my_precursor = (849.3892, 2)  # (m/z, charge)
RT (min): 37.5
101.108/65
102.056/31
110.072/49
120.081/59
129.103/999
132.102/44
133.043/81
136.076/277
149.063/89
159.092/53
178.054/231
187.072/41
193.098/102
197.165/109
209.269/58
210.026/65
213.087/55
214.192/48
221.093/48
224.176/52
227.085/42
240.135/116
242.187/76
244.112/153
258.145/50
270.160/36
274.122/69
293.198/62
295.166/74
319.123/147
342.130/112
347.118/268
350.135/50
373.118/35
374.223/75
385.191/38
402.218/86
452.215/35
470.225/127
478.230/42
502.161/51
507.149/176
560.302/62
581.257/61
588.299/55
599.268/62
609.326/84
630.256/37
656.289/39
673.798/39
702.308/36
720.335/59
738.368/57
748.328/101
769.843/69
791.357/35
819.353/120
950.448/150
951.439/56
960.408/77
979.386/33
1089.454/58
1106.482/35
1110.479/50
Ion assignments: 132.102: y1; 295.166: y2; 609.326: y5; 738.368: y6; 950.448: y8; 1110.479: y9; 242.187: b2; 402.218: b3; 588.299: b4; 748.328: b5; 960.408: b7; 1089.454: b8; 673.798: b10++; 702.308: b11++; 224.176: b2-H2O; 385.191: b3-NH3; 101.108: a1; 214.192: a2; 374.223: a3; 560.302: a4; 720.335: a5; 342.130: int. PDE; 350.135: int. EGY; 373.118: int. C[+57.0215]PD; 470.225: int. PDEK; 478.230: int. KEGY; 502.161: int. C[+57.0215]PDE; 507.149: int. C[+57.0215]WC[+57.0215]; 599.268: int. PDEKE; 656.289: int. PDEKEG; 102.056: imm(E); 133.043: imm(C(cam)); 136.076: imm(Y); 159.092: imm(W)
First choice: KIC[+57.0215]WC[+57.0215]PDEKEGYI (very high)
Chemical formula: C75H112N18O23S2 | Calculated monoisotopic mass: 1696.7589 Da | Mass error: +2.9 ppm | Matched intensity: 43% | Measured neutral mass: 1696.764 Da

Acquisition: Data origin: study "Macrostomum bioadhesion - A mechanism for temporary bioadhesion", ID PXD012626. The sample derives from Macrostomum lignano. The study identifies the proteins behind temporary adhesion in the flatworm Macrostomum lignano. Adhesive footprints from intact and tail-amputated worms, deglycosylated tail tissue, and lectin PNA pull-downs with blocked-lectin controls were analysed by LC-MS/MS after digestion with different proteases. Sample conditions: strain: DV1; material: tail tissue; extract: deglycosylated. Proteins were cut into peptides with Lys-N. Instrument: Q Exactive (fragmentation by HCD).